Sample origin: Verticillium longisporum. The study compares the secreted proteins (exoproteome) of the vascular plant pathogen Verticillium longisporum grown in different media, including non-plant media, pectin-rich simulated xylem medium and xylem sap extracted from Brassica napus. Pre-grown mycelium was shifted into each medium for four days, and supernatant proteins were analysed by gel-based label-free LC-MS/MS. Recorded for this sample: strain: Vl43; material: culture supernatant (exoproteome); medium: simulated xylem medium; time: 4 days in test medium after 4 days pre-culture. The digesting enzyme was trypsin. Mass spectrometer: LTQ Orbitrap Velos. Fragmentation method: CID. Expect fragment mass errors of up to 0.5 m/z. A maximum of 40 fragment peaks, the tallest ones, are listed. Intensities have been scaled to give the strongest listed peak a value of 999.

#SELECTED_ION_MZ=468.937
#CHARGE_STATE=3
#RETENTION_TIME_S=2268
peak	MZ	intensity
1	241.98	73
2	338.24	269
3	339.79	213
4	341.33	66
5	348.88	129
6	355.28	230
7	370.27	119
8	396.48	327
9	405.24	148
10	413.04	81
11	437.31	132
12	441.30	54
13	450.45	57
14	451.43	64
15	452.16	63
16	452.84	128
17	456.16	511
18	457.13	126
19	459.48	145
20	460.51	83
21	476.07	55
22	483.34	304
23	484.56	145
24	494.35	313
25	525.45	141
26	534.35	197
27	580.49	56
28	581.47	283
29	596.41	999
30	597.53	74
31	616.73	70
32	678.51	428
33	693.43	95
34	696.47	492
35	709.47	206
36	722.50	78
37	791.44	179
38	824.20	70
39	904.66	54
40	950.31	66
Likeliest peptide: RNVLLIDSGVYR 99%
Chemical formula: C62H105N19O18 | Intensity explained: 75% | Backbone bonds with an ion: 8 of 11 | Measured neutral mass: 1403.789 Da
Annotation:
338.24  y2
339.79  y6-18^2+
348.88  y6^2+
355.28  b6^2+
370.27  b3
396.48  y7-18^2+
405.24  y7^2+
413.04  b7^2+
437.31  y3
452.84  y8-18^2+
456.16  b8^2+
483.34  b4
494.35  y4
525.45  b10-18^2+
534.35  b10^2+
581.47  y5
596.41  b5
597.53  b5 isotope
696.47  y6
709.47  b6
791.44  y7-18